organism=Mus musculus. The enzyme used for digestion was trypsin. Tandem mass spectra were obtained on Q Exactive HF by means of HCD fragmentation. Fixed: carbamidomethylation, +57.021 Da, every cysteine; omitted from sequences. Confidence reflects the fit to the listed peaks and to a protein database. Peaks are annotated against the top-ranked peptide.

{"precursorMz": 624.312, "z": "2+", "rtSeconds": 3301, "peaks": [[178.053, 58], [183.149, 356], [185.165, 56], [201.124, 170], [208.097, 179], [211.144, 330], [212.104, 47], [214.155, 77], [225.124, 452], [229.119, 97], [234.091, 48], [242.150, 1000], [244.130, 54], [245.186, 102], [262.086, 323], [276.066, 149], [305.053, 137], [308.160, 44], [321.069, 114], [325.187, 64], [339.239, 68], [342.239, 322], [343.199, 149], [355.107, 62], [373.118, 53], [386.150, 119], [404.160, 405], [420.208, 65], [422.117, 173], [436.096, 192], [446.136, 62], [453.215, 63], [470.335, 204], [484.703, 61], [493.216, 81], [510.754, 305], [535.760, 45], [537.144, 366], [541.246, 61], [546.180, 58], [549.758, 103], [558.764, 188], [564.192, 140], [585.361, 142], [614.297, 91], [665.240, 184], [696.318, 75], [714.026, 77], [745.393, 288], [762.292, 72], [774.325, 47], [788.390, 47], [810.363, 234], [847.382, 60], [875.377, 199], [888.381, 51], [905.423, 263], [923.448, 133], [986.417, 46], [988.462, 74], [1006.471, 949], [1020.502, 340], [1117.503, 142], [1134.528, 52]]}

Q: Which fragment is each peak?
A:
245.186  y2
342.239  y3
470.335  y4
585.361  y5
745.393  y6
905.423  y7
453.215  y7^2+
1006.471  y8
1134.528  y9
242.150  b2
343.199  b3
558.764  b9^2+
988.462  y8-H2O
1117.503  y9-NH3
225.124  b2-NH3
325.187  b3-H2O
986.417  b8-NH3
493.216  b8-H2O^2+
549.758  b9-H2O^2+
214.155  a2
183.149  int(PL-CO)
211.144  int(PL)
234.091  int(TC-CO)
244.130  int(DK)
262.086  int(TC)
276.066  int(CD)
321.069  int(CC)
339.239  int(KPL)
404.160  int(CDK)
422.117  int(TCC)
436.096  int(CCD)
537.144  int(TCCD)
564.192  int(CCDK)

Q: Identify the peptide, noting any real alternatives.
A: LQTCCDKPLL (prob. 0.99)

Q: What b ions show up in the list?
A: b2, b3 and b9.

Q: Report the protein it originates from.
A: Albumin (Alb, P07724), residues 299 to 308.